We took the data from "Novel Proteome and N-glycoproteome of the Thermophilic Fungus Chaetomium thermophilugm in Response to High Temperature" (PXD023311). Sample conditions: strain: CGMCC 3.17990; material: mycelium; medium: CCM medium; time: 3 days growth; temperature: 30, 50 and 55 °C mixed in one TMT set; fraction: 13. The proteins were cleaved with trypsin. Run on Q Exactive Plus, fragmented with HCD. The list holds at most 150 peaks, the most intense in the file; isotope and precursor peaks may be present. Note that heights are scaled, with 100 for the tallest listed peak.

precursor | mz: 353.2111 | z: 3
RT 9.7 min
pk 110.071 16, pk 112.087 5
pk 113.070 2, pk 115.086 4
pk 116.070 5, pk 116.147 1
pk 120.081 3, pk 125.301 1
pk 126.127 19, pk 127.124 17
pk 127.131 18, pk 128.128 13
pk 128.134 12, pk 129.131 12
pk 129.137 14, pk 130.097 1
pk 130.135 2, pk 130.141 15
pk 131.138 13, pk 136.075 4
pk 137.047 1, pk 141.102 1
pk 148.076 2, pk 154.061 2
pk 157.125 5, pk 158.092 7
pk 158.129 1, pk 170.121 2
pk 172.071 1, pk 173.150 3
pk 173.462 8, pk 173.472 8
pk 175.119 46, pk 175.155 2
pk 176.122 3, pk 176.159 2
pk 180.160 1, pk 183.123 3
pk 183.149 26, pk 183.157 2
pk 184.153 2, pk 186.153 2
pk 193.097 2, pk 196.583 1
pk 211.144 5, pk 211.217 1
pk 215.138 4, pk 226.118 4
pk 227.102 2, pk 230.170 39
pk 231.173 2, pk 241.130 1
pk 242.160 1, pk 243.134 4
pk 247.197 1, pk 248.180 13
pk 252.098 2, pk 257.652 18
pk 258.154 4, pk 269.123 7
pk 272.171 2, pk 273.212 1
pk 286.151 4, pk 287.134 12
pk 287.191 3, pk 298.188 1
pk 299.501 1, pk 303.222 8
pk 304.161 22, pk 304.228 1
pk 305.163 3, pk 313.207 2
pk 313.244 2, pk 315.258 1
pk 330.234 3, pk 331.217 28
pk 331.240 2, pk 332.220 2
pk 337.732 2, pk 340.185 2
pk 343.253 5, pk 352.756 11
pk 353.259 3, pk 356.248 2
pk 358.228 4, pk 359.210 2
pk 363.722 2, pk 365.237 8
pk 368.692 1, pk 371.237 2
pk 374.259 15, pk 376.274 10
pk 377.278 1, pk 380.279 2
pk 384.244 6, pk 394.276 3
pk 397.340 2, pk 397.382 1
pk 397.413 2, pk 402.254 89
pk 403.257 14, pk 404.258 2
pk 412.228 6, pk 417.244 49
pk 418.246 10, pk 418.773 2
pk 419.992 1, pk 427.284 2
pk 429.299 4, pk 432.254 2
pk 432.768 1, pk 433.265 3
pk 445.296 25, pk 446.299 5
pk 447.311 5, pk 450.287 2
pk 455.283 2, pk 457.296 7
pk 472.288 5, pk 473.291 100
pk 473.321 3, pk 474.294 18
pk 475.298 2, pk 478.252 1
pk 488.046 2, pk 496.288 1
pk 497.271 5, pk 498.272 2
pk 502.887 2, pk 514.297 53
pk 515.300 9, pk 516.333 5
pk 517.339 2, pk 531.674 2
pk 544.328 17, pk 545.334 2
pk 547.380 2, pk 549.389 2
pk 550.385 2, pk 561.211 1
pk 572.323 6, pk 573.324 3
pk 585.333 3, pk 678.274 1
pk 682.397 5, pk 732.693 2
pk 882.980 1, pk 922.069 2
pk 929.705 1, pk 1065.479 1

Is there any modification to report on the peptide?
Yes, this peptide carries a TMT 6/10/11-plex tag on the N-terminus.

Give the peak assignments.
175.119: y1, 304.161: y2, 417.244: y3, 514.297: y4, 257.652: y4++, 585.333: y5, 331.217: b1, 402.254: b2, 473.291: b3, 544.328: b4, 158.092: y1-NH3, 286.151: y2-H2O, 287.134: y2-NH3, 496.288: y4-H2O, 497.271: y4-NH3, 384.244: b2-H2O, 455.283: b3-H2O, 303.222: a1, 374.259: a2, 445.296: a3, 516.333: a4, 183.149: PI-CO internal, 211.144: PI internal, 215.138: IE-CO internal, 243.134: IE internal, 340.185: PIE internal, 112.087: imm(R-NH3), 230.170: whole tag, 126.127: reporter ion, 127.124: reporter ion, 127.131: reporter ion, 128.128: reporter ion, 128.134: reporter ion, 129.131: reporter ion, 129.137: reporter ion, 130.135: reporter ion, 130.141: reporter ion, 131.138: reporter ion, 176.122: y1 13C, 184.153: PI-CO internal 13C, 231.173: whole tag 13C, 258.154: y4++ 13C, 304.228: a1 13C, 305.163: y2 13C, 332.220: b1 13C, 403.257: b2 13C, 404.258: b2 13C2, 418.246: y3 13C, 446.299: a3 13C, 474.294: b3 13C, 475.298: b3 13C2, 498.272: y4-NH3 13C, 515.300: y4 13C, 517.339: a4 13C, 545.334: b4 13C

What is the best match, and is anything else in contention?
(+229.16)-TAAAPIER
Chance of being right: 99%

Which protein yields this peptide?
ADP/ATP translocase (CTHT_0015330, G0S1Y8, Chaetomium thermophilum), residues 31 to 38.

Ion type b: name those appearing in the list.
b1, b2, b3 and b4.